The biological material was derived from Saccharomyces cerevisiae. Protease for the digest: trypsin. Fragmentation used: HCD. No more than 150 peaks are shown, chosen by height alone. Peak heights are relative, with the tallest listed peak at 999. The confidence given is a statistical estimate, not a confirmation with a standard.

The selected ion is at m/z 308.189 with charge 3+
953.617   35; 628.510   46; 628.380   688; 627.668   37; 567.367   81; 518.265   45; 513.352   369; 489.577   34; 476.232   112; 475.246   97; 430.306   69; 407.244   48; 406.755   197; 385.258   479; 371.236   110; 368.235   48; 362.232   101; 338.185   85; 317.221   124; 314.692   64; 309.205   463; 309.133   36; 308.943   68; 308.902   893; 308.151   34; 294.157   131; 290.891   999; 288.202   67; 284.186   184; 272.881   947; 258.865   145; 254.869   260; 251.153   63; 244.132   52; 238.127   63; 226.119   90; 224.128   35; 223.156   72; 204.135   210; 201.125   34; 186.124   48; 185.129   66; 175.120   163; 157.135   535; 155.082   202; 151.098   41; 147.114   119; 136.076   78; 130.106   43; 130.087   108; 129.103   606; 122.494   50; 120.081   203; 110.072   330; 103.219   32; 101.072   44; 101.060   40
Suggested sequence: QAGVHILGK
Probability: 99%
Mods: none
Calculated monoisotopic mass: 921.5396 Da
Matched intensity: 23%
Cleavages seen: 6 of 8
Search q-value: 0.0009
Protein: Glutamyl-tRNA(Gln) amidotransferase subunit A, mitochondrial (HER2, Q03557)
Location: 86-94
Residues the ladder does not order: Q1-A2, G3-V4
Annotation: a1 (101.07), Imm-H (110.07), y1-H2O (129.10), y1-NH3 (130.09), y1-H2O iso1 (130.11), y1 (147.11), y2-H2O (186.12), y2 (204.14), b5-H2O 2+ (238.13), y5 2+ (284.19), y3 (317.22), b4-H2O (338.19), y7 2+ (362.23), y4 (430.31), b5-H2O (475.25), b5-NH3 (476.23), y5 (567.37)